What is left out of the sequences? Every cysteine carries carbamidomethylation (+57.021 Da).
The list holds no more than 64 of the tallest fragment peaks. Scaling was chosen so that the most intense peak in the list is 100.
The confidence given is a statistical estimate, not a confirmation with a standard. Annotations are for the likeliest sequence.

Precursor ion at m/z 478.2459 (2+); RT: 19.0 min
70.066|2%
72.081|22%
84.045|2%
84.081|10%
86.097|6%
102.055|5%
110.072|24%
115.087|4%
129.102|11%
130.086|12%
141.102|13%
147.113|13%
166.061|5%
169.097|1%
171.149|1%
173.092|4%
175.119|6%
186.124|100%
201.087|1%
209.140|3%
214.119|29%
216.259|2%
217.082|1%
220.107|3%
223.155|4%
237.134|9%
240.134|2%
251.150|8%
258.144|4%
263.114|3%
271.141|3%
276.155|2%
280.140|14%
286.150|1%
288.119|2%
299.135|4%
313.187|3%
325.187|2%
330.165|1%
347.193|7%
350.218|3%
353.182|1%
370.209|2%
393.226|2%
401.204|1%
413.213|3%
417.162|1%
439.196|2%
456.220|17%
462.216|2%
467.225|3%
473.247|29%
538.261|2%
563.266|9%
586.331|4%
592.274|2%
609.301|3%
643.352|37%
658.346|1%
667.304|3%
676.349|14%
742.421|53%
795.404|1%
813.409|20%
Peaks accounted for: 147.113 y1 | 276.155 y2 | 347.193 y3 | 462.216 y4 | 563.266 y5 | 676.349 y6 | 813.409 y7 | 280.140 b2 | 393.226 b3 | 609.301 b5 | 129.102 y1-H2O | 130.086 y1-NH3 | 258.144 y2-H2O | 330.165 y3-NH3 | 658.346 y6-H2O | 795.404 y7-H2O | 115.087 a1 | 288.119 internal TDA | 401.204 internal LTDA | 417.162 internal TDAE | 467.225 internal HLTD | 72.081 imm V | 84.045 imm E-H2O | 84.081 imm K-NH3 | 86.097 imm L/I | 102.055 imm E | 110.072 imm H
Leading candidate: (carb)-VHLTDAEK
P(correct): 90%
Alternatives: -
Chemical formula: C40H66N12O15
Monoisotopic mass: 954.4771 Da
Mass error: +0.2 ppm
Share of listed intensity explained: 35%
Bond coverage: 7 of 7
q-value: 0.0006
Observed mass: 954.477 Da
Order not shown by the fragments: none

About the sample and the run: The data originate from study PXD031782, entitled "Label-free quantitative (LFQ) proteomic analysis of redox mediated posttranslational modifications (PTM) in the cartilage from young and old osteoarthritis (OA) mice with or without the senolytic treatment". The sample was sourced from Mus musculus. Conditions of this sample: strain: C57BL/6; material: knee joint cartilage; health: osteoarthritis (anterior cruciate ligament transection). The proteins had been digested by trypsin. The mass spectrometer used for acquisition was Q Exactive HF.